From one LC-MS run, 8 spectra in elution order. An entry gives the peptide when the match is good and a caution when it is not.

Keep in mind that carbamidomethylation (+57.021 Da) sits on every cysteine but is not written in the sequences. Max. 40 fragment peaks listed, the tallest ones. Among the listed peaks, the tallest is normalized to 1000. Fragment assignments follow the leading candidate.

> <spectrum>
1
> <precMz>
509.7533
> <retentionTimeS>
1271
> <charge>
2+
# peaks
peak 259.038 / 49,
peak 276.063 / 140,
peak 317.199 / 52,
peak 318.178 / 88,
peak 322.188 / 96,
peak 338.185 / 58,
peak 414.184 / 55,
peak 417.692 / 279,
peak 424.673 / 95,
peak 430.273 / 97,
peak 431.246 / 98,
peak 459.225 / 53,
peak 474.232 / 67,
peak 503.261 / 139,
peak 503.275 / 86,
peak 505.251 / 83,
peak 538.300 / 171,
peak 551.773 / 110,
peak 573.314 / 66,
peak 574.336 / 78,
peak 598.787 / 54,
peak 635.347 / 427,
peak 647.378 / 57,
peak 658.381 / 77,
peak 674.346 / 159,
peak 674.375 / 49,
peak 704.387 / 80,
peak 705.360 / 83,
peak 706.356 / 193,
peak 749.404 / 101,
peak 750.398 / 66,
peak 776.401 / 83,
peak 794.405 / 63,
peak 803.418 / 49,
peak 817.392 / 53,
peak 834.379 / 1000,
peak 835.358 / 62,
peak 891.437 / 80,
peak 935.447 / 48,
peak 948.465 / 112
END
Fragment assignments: 317.199 is y3 +AAR, 430.273 is y4 +L, 674.346 is y6 +DE, 834.379 is y7 +C, 417.692 is y7²⁺, 474.232 is y8²⁺ +L
Putative IDs:
1) ALCDELAAR: high
Likely co-fragmented peptide: HLPTAADANPTVYR [z=3] - 538.300 is y4, 635.347 is y5, 706.356 is b7, 891.437 is b9

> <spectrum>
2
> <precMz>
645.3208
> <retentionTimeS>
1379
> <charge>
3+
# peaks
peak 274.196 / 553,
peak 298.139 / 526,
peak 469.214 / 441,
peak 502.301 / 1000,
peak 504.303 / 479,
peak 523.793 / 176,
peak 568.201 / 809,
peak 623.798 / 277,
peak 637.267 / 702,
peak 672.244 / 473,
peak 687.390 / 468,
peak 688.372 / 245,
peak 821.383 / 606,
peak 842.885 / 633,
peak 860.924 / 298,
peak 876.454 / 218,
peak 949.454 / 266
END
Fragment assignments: 502.301 is y4, 688.372 is y6 +GE, 949.454 is b8, 623.798 is b11²⁺ +PAE, 687.390 is b6-H2O, 298.139 is int PAE
Putative IDs:
1) LTSQKFEDPAEGEEVVR: low

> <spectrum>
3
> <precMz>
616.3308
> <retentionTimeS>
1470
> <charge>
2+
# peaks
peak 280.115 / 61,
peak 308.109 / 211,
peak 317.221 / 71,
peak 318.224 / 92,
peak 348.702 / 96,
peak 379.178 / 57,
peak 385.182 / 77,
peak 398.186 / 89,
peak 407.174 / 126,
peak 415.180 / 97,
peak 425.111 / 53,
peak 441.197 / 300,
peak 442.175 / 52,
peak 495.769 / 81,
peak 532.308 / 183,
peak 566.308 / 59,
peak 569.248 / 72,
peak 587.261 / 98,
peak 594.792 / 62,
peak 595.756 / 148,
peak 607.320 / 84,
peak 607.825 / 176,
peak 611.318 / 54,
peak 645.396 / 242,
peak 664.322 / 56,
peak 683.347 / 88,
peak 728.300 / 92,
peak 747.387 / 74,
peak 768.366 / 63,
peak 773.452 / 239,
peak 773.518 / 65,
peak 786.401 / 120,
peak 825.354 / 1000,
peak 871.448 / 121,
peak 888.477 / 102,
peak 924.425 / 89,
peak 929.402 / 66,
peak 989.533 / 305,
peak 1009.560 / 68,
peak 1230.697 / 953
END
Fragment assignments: 317.221 is y3 +VAK, 532.308 is y5 +SQ, 645.396 is y6 +I, 773.452 is y7 +Q, 888.477 is y8 +D, 989.533 is y9 +T, 587.261 is b5, 871.448 is y8-NH3, 441.197 is b4-H2O, 569.248 is b5-H2O, 607.320 is precursor-H2O²⁺, 607.825 is precursor-NH3²⁺
Putative IDs:
1) ELTDQISQVAK: very high

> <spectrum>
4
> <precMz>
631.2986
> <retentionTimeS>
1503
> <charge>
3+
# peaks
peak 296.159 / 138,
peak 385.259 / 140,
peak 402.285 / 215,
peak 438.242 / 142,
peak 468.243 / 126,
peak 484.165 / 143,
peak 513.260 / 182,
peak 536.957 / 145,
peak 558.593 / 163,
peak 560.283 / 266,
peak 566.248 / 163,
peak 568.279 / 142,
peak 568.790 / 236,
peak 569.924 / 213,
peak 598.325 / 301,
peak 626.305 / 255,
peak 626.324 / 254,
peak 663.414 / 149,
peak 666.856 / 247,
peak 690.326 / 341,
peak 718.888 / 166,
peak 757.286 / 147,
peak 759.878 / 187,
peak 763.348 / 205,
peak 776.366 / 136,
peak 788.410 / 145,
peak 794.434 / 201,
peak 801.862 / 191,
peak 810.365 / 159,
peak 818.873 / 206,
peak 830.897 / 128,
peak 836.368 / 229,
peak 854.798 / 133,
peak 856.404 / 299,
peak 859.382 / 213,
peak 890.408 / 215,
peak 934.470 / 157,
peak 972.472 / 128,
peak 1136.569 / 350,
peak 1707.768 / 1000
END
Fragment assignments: 402.285 is y3 +VRK, 794.434 is y6 +MNF, 568.279 is y9²⁺ +PDE, 690.326 is y11²⁺ +DE, 818.873 is y13²⁺ +EQ, 1707.768 is y14 +A, 569.924 is y14³⁺, 513.260 is b5, 385.259 is y3-NH3, 810.365 is y13-NH3²⁺, 836.368 is b8-H2O
Putative IDs:
1) LAAEQDEPDEMNFVRK: low

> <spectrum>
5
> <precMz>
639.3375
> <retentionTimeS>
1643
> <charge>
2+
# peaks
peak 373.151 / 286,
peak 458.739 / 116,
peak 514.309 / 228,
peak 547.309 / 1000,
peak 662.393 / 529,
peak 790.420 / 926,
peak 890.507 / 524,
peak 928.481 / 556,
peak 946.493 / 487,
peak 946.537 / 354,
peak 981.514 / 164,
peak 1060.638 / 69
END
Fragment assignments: 514.309 is y4, 790.420 is y6 +EF, 946.493 is y8 +GV
Putative IDs:
1) SMLGVEFNKPR: low

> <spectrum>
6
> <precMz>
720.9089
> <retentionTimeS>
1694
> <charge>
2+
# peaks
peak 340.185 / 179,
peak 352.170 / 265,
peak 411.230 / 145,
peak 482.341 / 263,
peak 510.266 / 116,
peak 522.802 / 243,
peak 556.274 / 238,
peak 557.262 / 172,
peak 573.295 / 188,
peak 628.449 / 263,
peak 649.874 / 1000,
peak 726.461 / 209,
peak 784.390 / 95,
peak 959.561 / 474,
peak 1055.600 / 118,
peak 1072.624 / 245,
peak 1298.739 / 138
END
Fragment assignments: 628.449 is y5, 959.561 is y8 +SED, 1072.624 is y9 +L, 1298.739 is y11 +PE, 649.874 is y11²⁺, 726.461 is y6-NH3, 1055.600 is y9-NH3
Putative IDs:
1) AAPELSEDKVLLR: high

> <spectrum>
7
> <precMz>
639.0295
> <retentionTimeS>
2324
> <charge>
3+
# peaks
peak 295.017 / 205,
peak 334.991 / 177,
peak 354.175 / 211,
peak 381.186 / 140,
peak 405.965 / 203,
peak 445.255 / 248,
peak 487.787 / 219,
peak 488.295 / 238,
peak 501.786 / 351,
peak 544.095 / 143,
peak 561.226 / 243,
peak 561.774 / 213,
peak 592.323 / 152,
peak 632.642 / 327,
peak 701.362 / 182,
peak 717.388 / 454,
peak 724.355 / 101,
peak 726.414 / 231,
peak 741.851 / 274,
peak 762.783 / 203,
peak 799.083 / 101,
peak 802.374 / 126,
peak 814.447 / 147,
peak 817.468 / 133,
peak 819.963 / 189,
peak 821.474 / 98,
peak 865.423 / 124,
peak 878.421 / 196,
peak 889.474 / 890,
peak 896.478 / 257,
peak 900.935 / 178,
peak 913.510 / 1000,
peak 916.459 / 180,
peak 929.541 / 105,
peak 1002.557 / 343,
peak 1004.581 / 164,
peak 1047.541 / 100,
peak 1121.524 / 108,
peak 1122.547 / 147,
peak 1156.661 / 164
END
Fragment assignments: 717.388 is y6, 913.510 is y8 +PV, 819.963 is y16²⁺, 889.474 is b9, 1002.557 is b10 +L, 501.786 is b10²⁺, 896.478 is y8-NH3
Putative IDs:
1) LYGGKELGALPVQDVISR: low

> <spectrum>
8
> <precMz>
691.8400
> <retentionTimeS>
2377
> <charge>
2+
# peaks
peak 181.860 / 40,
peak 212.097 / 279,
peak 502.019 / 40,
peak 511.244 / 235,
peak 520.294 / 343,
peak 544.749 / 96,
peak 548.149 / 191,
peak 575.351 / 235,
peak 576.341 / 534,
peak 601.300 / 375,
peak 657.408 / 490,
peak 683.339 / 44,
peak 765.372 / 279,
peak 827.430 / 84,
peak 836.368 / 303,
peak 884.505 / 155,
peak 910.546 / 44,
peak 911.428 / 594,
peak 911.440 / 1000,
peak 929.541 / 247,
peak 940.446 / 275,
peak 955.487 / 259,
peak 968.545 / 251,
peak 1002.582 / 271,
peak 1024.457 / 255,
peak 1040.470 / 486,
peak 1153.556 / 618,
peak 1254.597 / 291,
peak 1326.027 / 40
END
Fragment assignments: 520.294 is y4, 911.428 is y7 +FED, 1040.470 is y8 +E, 1153.556 is y9 +L, 1254.597 is y10 +T, 601.300 is b6-H2O
Putative IDs:
1) GATLEFEDTLMR: high

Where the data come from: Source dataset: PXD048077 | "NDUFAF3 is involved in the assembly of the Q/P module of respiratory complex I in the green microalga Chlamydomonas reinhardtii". The origin of the sample is Chlamydomonas reinhardtii. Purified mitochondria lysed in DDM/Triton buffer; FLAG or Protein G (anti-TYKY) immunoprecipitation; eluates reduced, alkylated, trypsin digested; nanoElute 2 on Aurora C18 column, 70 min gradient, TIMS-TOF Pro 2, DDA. Sample conditions: material: purified mitochondria; extract: immunoprecipitation eluate. The protease here was trypsin. Acquisition was done on Q Exactive.